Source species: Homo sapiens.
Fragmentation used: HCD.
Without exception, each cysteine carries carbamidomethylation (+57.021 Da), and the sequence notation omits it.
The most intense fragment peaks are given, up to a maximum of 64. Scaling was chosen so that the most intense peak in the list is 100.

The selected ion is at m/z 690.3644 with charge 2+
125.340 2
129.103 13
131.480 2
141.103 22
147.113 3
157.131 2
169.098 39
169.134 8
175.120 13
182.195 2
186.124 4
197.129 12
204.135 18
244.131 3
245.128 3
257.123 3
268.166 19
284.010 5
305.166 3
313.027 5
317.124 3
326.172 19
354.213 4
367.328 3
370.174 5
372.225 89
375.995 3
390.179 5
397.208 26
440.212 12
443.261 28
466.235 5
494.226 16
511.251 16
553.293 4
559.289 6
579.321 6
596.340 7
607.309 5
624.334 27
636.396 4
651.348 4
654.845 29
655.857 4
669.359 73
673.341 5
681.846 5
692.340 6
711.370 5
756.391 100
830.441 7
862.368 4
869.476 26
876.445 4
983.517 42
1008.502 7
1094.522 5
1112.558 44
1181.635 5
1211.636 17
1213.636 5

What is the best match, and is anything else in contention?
{"APVENISPEAPAGK": "99%"}

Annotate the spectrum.
129.103 -> y1-18, 141.103 -> a2, 147.113 -> y1, 169.098 -> b2, 169.134 -> internal PV-28, 186.124 -> y2-18, 197.129 -> internal PV, 204.135 -> y2, 268.166 -> b3, 326.172 -> internal PVE, 354.213 -> y4-18, 372.225 -> y4, 397.208 -> b4, 440.212 -> internal PVEN, 443.261 -> y5, 494.226 -> b5-17, 511.251 -> b5, 596.340 -> a6, 607.309 -> b6-17, 624.334 -> b6, 651.348 -> y7-18, 654.845 -> y13^2, 669.359 -> y7, 681.846 -> parent-17^2, 711.370 -> b7, 756.391 -> y8, 869.476 -> y9, 983.517 -> y10, 1008.502 -> b10, 1112.558 -> y11, 1211.636 -> y12

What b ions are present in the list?
b2, b3, b4, b5, b6, b7 and b10.